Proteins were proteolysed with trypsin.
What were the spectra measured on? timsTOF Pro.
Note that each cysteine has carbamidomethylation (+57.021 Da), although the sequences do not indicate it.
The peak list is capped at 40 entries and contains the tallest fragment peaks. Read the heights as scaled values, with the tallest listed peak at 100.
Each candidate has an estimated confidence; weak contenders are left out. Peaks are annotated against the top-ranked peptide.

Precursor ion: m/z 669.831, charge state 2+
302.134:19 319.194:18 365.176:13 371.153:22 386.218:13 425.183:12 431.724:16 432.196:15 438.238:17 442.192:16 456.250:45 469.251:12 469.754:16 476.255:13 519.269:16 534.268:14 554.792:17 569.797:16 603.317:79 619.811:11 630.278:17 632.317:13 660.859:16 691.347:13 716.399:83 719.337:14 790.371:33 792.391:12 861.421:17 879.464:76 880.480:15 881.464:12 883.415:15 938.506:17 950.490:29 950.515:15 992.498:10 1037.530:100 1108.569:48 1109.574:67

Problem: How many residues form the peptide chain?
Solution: It has 12 residues.

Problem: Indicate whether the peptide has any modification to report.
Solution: None.

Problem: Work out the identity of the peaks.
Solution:
| m/z | ion |
|---|---|
| 302.134 | b3 |
| 319.194 | y3 |
| 371.153 | b4-H2O |
| 431.724 | y7-NH3^2 |
| 438.238 | y4-H2O |
| 442.192 | b5-H2O |
| 456.250 | y4 |
| 469.251 | internal LFHA |
| 519.269 | y9^2 |
| 554.792 | y10^2 |
| 603.317 | y5 |
| 716.399 | y6 |
| 879.464 | y7 |
| 883.415 | b8 |
| 950.515 | y8 |
| 1037.530 | y9 |
| 1108.569 | y10 |

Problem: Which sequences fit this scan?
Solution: TEASAYLFHATK
Match confidence: 0.99

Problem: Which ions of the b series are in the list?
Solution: b3 and b8.